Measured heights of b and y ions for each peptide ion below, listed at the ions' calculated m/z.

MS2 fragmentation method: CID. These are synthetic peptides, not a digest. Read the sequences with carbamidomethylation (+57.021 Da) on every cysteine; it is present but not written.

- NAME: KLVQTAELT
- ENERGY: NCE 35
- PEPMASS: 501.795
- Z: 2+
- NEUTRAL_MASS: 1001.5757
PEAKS
233.150  17.4 y(2); 235.160  0.1 b(4)^2+; 242.186  3.8 b(2); 321.203  0.8 b(6)^2+; 341.255  17.9 b(3)
362.192  7.4 y(3); 385.724  5.6 b(7)^2+; 433.229  26.1 y(4); 442.266  45.1 b(8)^2+; 469.313  17.9 b(4)
534.277  13.9 y(5); 570.361  7.9 b(5); 641.398  17.1 b(6); 662.336  18.2 y(6); 761.404  4.7 y(7)
770.441  67.5 b(7); 874.488  0.8 y(8); 883.525  100.0 b(8)

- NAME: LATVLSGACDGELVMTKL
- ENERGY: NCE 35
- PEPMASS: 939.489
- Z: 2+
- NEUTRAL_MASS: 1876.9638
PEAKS
286.176  0.6 b(3); 361.245  23.7 y(3); 385.245  6.5 b(4); 492.285  100.0 y(4); 498.329  8.0 b(5)
503.268  2.0 y(9)^2+; 583.283  2.1 y(10)^2+; 585.361  7.9 b(6); 591.353  33.6 y(5); 642.382  5.5 b(7)
647.312  1.9 y(12)^2+; 690.828  1.1 y(13)^2+; 704.438  31.9 y(6); 713.419  11.7 b(8); 747.371  11.1 y(14)^2+
796.905  10.2 y(15)^2+; 833.480  8.4 y(7); 847.429  23.4 y(16)^2+; 873.942  44.8 b(17)^2+; 882.947  5.0 y(17)^2+
890.502  22.6 y(8); 988.477  10.5 b(10); 1005.529  18.7 y(9); 1045.498  2.8 b(11); 1165.559  39.5 y(10)
1174.541  20.9 b(12); 1236.596  19.2 y(11); 1287.625  27.1 b(13); 1293.618  57.5 y(12); 1380.650  70.4 y(13)
1386.693  68.8 b(14); 1493.734  17.9 y(14); 1517.734  19.9 b(15); 1592.802  2.9 y(15); 1618.781  14.6 b(16)
1693.850  0.7 y(16)

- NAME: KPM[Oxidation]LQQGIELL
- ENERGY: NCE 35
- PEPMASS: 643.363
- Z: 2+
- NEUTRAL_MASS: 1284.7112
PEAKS
226.155  0.9 b(2); 245.186  8.0 y(2); 373.190  1.4 b(3); 374.229  6.9 y(3); 400.210  0.8 b(7)^2+
456.752  4.6 b(8)^2+; 486.274  7.3 b(4); 487.313  1.5 y(4); 521.273  30.8 b(9)^2+; 544.334  1.4 y(5)
577.816  100.0 b(10)^2+; 614.333  9.3 b(5); 672.393  3.2 y(6); 742.392  5.2 b(6); 799.413  2.1 b(7)
800.451  2.0 y(7); 912.497  21.0 b(8); 913.535  12.8 y(8); 1041.540  24.1 b(9); 1060.571  1.9 y(9)
1154.624  1.9 b(10); 1157.623  0.4 y(10)